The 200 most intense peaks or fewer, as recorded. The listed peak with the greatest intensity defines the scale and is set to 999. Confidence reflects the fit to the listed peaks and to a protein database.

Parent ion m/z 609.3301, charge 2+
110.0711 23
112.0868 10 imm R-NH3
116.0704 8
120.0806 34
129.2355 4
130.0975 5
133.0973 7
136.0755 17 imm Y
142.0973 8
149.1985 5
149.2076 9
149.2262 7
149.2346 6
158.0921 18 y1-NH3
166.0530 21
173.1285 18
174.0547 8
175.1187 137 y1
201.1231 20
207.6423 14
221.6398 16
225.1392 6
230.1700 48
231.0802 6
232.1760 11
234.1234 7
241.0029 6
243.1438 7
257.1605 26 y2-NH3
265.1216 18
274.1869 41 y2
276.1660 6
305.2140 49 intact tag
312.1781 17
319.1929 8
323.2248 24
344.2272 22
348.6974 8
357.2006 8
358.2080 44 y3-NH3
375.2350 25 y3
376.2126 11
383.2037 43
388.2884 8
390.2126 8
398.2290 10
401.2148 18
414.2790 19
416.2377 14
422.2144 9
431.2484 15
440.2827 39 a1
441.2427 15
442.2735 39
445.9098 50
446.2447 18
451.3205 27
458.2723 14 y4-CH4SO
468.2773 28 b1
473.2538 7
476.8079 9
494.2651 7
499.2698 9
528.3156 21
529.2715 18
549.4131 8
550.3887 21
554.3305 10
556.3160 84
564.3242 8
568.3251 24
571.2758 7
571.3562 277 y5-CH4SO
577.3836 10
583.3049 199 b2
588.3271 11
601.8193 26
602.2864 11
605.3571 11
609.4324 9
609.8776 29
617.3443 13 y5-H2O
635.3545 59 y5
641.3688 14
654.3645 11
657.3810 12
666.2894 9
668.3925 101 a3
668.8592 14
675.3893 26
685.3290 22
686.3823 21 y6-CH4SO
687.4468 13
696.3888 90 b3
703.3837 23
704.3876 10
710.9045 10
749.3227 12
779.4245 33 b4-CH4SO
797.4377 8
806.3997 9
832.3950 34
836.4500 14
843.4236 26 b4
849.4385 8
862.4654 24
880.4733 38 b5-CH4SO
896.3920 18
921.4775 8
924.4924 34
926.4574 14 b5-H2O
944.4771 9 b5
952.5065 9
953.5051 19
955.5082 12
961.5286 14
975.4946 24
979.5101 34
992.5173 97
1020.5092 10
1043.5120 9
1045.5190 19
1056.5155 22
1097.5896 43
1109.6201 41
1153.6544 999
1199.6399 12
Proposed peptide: (tmtpro)-YDIM(ox)TVR (99%)
Chemical formula: C47[13C]7H89N11[15N]2O16S; Monoisotopic mass: 1216.6446 Da; Error: +0.8 ppm; Intensity explained: 33%; Protein match: Isoform B1e16 of Troponin T, fast skeletal muscle (Tnnt3, Q9QZ47-7); Position in protein: 222-228; Residues whose order the peaks leave open: none

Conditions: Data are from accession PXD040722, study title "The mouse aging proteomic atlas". In terms of species, the sample is from Mus musculus. Sample details: strain: C57BL/6J; genotype: wild type; mixed in run: ages 6, 15, 24 and 30 months. Proteolysis was carried out with trypsin. The mass spectrometer was Orbitrap Fusion Lumos.